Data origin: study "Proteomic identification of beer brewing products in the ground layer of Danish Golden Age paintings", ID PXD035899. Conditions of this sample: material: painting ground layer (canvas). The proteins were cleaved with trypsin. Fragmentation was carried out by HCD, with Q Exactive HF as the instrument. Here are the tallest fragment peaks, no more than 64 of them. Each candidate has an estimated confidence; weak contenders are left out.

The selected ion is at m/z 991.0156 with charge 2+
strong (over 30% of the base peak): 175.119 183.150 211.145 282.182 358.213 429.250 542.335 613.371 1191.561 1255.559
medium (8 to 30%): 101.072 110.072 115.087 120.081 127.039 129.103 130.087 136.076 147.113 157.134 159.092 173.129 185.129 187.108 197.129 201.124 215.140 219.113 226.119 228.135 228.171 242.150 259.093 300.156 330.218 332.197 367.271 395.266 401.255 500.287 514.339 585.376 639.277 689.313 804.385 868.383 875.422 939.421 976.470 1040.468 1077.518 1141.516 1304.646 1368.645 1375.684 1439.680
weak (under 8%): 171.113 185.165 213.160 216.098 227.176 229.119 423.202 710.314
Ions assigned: 175.119 = y1 +R, 423.202 = y3 +M(+15.99)T, 639.277 = y5 +SE, 710.314 = y6 +A, 868.383 = y8 +GT, 939.421 = y9 +A, 1040.468 = y10 +T, 1141.516 = y11 +T, 1255.559 = y12 +N, 1368.645 = y13 +I, 1439.680 = y14 +A, 185.129 = b2 +AL, 282.182 = b3 +P, 395.266 = b4 +L, 542.335 = b5 +F, 613.371 = b6 +A, 804.385 = y8-64, 875.422 = y9-64, 976.470 = y10-64, 1077.518 = y11-64, 1191.561 = y12-64, 1304.646 = y13-64, 1375.684 = y14-64, 157.134 = a2, 367.271 = a4, 514.339 = a5, 585.376 = a6, 332.197 = internal-LFA, 358.213 = internal-PLF, 429.250 = internal-PLFA, 120.081 = imm F
Proposed peptide: ALPLFAINTTAGTASEM(+15.99)TR
Certainty: almost certain
Precursor mass error: +9.1 ppm
Intensity explained: 58%
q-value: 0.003
Residues whose order the peaks leave open: A1-L2, G12-T13, S15-E16, M17-T18